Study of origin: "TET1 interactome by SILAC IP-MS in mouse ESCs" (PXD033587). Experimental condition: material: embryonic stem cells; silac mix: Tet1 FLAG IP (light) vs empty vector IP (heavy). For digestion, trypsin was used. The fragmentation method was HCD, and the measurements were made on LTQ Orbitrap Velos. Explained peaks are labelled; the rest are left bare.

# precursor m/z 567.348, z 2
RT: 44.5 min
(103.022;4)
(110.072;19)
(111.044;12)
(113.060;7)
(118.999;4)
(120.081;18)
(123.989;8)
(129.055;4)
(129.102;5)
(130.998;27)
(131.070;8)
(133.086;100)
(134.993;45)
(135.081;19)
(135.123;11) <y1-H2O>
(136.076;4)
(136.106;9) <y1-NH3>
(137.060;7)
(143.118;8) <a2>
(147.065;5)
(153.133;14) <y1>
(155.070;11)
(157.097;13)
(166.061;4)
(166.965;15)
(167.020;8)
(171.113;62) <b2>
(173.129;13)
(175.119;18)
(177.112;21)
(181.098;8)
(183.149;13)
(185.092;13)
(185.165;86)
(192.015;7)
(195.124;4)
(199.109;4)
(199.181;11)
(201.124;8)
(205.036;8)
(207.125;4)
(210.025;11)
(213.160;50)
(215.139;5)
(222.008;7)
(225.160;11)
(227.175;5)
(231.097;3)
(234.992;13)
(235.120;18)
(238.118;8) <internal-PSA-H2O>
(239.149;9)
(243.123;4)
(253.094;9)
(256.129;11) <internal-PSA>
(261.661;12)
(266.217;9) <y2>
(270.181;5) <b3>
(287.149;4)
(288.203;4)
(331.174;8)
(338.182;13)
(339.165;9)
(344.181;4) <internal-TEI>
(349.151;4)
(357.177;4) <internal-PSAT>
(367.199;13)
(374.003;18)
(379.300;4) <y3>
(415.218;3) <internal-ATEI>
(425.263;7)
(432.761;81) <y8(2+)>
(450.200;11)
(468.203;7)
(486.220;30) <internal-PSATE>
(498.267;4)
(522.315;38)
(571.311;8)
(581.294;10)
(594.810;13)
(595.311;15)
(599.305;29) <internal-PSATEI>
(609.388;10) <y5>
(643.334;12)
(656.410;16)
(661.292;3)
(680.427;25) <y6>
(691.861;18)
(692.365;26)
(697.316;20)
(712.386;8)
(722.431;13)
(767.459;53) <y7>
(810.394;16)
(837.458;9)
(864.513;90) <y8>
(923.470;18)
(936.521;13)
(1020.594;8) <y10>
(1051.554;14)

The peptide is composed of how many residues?
A total of 11 residues.

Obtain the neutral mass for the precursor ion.
Computed: 1132.681 Da. Method: (m/z − 1.00728) × 2.

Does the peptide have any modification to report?
Yes, this peptide carries a heavy SILAC label on K11.

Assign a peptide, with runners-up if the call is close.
{"IGVPSATEIIK[Label:13C(6)]": 0.99}

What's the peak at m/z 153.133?
The annotation at m/z 153.133 is y1, which stands for the last residue (K), charge 1+.